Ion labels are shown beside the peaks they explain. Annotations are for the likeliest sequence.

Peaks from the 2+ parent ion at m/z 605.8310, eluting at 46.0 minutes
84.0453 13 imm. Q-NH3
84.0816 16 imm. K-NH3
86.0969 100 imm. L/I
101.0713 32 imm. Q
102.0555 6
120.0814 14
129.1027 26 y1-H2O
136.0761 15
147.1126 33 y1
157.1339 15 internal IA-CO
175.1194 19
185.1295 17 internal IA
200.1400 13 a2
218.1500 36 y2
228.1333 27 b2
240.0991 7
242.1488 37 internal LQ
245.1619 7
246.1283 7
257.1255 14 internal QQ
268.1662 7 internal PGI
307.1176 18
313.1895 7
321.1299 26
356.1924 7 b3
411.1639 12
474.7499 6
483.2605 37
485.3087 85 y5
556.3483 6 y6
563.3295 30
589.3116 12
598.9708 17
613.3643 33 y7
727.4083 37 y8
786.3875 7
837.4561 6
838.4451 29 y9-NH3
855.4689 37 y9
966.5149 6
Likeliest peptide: (+43.01)-ALQQNGAPGIAK (prob. 99%)
PTMs: carbamylation on the N-terminus | Elemental formula: C51H87N17O17 | Calculated mass: 1209.6466 Da | Mass error: +0.7 ppm | Cleavages seen: 8 of 11

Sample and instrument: In terms of species, the sample is from Homo sapiens. Sample conditions: strain: U2OS; treatment: untreated; time: 0 h; extract: His10-SUMO-2 conjugate purification (denaturing). Proteolysis was carried out with trypsin. Fragmentation technique: HCD.